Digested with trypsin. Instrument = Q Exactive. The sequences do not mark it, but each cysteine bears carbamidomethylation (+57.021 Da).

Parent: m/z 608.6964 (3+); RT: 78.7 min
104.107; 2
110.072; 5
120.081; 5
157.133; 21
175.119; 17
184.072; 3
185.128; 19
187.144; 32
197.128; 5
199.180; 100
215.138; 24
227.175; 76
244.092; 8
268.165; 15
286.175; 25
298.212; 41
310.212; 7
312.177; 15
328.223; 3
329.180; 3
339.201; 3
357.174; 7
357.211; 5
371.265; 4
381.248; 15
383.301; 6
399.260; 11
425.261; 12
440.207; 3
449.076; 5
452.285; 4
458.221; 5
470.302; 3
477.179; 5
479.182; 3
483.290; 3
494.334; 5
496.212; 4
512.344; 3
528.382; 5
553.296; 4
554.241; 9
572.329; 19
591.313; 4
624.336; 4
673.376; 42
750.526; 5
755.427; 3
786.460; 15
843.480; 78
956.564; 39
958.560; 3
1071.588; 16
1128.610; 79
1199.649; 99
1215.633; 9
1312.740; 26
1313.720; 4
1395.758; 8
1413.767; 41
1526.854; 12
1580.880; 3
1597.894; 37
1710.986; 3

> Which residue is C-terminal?
Arginine (R).

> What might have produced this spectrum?
LLAITLAGDLGLTFLHR
Certainty: 0.95

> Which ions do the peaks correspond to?
175.119: y1
312.177: y2
425.261: y3
572.329: y4
673.376: y5
786.460: y6
843.480: y7
956.564: y8
1071.588: y9
1128.610: y10
1199.649: y11
1312.740: y12
1526.854: y14
1597.894: y15
1710.986: y16
227.175: b2
298.212: b3
512.344: b5
755.427: y14-NH3++
1580.880: y15-NH3
494.334: b5-H2O
199.180: a2
157.133: internal LA-CO
185.128: internal LA
187.144: internal IT-CO
197.128: internal IT-H2O
215.138: internal IT
244.092: internal AGD
268.165: internal AIT-H2O
286.175: internal AIT
310.212: internal ITL-H2O
328.223: internal ITL
357.174: internal LAGD
399.260: internal LAIT
110.072: H immonium
120.081: F immonium